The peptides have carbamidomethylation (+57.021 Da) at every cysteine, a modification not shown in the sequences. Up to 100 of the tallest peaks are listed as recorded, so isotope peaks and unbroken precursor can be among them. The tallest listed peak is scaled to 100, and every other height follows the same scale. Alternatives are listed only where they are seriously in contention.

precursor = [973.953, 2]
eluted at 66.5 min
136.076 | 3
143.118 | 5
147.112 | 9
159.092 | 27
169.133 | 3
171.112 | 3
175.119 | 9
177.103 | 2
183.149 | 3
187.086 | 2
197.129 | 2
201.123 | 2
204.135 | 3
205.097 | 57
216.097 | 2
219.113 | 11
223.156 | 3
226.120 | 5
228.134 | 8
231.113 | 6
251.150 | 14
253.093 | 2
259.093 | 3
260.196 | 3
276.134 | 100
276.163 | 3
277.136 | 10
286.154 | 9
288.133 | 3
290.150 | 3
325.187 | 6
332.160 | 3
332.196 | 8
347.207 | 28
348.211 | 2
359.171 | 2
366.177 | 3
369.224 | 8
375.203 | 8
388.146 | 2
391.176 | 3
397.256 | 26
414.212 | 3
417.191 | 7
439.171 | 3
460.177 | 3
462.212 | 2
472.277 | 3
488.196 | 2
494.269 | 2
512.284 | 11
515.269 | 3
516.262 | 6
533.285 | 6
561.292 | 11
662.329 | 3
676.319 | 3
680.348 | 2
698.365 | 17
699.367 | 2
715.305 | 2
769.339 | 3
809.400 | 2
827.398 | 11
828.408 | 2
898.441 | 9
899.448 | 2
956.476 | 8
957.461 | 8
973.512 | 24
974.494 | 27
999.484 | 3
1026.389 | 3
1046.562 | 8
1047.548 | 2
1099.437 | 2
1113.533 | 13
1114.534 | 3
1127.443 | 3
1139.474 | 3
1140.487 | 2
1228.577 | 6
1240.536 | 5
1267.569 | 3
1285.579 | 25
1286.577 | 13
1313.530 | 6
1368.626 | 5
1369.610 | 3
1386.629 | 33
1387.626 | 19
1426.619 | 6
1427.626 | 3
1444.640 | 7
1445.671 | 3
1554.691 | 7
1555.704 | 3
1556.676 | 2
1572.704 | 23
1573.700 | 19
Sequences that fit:
* FGAVWTGDNTAEWDHLK (confidence 0.99)
Formula: C89H123N23O27; Theoretical neutral mass: 1945.8959 Da; Matched intensity: 68%; Cleavages seen: 14 of 16; Precursor neutral mass: 1945.891 Da; Order taken from the database: F1-G2, G7-D8
Ion assignments: y_1+ +K at 147.11; y_2+ +L at 260.20; y_3+ +H at 397.26; y_4+ +D at 512.28; y_5+ +W at 698.37; y_6+ +E at 827.40; y_7+ +A at 898.44; y_8+ +T at 999.48; y_9+ +N at 1113.53; y_11+ +GD at 1285.58; y_12+ +T at 1386.63; y_13+ +W at 1572.70; b_2+ +FG at 205.10; b_3+ +A at 276.13; b_4+ +V at 375.20; b_6+ +WT at 662.33; y_4-H2O+ at 494.27; y_5-H2O+ at 680.35; y_6-H2O+ at 809.40; y_11-H2O+ at 1267.57; y_12-H2O+ at 1368.63; y_12-NH3+ at 1369.61; y_13-H2O+ at 1554.69; b_2-H2O+ at 187.09; a_2+ at 177.10; a_4+ at 347.21; internal AV-CO at 143.12; internal AV at 171.11; internal NT at 216.10; internal HL-CO at 223.16; internal GAV at 228.13; internal HL at 251.15; internal DH at 253.09; internal VW at 286.15; internal WT at 288.13; internal DHL at 366.18; internal TGDN at 388.15; internal GAVW at 414.21; internal WDH at 439.17; imm(W) at 159.09; b_3+ isotope at 277.14; a_4+ isotope at 348.21; y_5+ isotope at 699.37; y_6+ isotope at 828.41; y_7+ isotope at 899.45; y_9+ isotope at 1114.53; y_11+ isotope at 1286.58; y_12+ isotope at 1387.63; y_13-H2O+ isotope at 1555.70; y_13+ isotope at 1573.70

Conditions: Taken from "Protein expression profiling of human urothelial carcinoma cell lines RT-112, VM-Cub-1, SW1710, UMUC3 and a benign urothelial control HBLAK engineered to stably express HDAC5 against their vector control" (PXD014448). The sample derives from Homo sapiens. Digested with trypsin. Recorded with HCD fragmentation (instrument: Q Exactive).